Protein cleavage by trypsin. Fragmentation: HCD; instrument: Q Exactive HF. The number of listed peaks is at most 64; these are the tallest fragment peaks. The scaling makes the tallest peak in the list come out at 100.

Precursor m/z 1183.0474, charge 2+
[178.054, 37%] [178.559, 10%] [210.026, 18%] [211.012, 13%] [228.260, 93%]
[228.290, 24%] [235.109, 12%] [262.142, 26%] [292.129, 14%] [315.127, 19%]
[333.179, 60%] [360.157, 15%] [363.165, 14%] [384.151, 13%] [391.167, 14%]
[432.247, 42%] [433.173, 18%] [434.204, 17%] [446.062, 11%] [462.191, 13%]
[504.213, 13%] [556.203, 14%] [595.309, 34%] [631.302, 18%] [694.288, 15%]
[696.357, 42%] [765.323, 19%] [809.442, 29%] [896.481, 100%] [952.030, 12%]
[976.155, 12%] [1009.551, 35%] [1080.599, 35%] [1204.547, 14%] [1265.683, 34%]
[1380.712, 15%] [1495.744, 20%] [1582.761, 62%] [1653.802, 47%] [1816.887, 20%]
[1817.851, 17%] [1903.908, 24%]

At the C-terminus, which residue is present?
K (lysine).

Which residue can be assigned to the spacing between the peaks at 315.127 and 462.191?
Measured gap 147.064 versus residue mass 147.068: a match to phenylalanine (F).

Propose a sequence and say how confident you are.
#1 AEGGFSYASDDGQAISLTYVADK	secure, 99%

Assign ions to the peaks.
int FS = 235.109 | y2 = 262.142 | int GFS = 292.129 | b4 = 315.127 | y3 = 333.179 | y4 = 432.247 | a5 = 434.204 | b5 = 462.191 | y5 = 595.309 | b7-H2O = 694.288 | y6 = 696.357 | b8-H2O = 765.323 | y7 = 809.442 | y8 = 896.481 | y9 = 1009.551 | y10 = 1080.599 | y12 = 1265.683 | y13 = 1380.712 | y14 = 1495.744 | y15 = 1582.761 | y16 = 1653.802 | y17 = 1816.887 | y18 = 1903.908

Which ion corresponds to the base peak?
Identity of m/z 896.481: y8 - the last 8 residues (SLTYVADK), charge 1+.

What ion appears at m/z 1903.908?
That's y18 at m/z 1903.908, in other words the last 18 residues (SYASDDGQAISLTYVADK), charge 1+.

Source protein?
LOW QUALITY PROTEIN: endocuticle structural glycoprotein SgAbd-4-like (LOC112464288, A0A6J1QWC8, Temnothorax curvispinosus), residues 119 to 141 (not unique: other genes encoding it, 1).